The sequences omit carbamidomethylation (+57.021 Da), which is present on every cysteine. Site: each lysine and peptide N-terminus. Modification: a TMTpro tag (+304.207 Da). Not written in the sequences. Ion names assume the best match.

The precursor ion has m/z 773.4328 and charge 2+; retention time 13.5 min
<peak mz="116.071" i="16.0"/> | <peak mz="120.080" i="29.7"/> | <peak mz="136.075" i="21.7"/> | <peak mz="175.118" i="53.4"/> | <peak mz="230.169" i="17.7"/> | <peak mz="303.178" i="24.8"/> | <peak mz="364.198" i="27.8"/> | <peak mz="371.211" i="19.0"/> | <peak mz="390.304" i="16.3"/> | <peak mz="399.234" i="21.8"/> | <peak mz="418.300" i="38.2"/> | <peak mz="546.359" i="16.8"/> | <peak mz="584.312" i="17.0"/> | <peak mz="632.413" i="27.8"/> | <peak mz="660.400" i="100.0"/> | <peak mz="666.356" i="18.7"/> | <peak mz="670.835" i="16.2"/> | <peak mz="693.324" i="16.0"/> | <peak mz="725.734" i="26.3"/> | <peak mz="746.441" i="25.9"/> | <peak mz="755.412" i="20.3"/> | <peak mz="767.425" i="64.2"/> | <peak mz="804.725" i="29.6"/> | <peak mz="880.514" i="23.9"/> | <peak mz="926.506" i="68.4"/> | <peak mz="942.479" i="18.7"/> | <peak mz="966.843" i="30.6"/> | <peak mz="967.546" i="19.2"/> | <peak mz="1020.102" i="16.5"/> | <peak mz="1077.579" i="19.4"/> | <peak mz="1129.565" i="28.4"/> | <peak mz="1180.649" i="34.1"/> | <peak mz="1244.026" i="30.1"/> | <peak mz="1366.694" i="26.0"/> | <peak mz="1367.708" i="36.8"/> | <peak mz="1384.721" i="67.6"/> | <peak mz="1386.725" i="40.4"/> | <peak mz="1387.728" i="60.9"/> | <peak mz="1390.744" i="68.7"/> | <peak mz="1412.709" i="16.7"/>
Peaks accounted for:
175.118	y1
303.178	y2
666.356	y5
926.506	y7
418.300	b1
767.425	b4
880.514	b5
967.546	b6
399.234	y3-17
390.304	a1
120.080	immonium F
136.075	immonium Y
Likeliest peptide: LSDFISYLQR
Probability correct: 0.99
Bonds covered: 7 of 9
Protein's organism: Homo sapiens
Neutral mass: 1544.851 Da
Cleavage: one end was not made by the enzyme
Stretches of unproven order: S2-D3, Y7-L8

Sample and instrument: Sample source (organism): Homo sapiens. Conditions of this sample: run type: fraction series; material: spinal cord tissue; extract: high-pH reversed-phase peptide fraction; fraction: 28. The proteins were cleaved with trypsin. Note that the data were acquired on Orbitrap Astral with HCD fragmentation.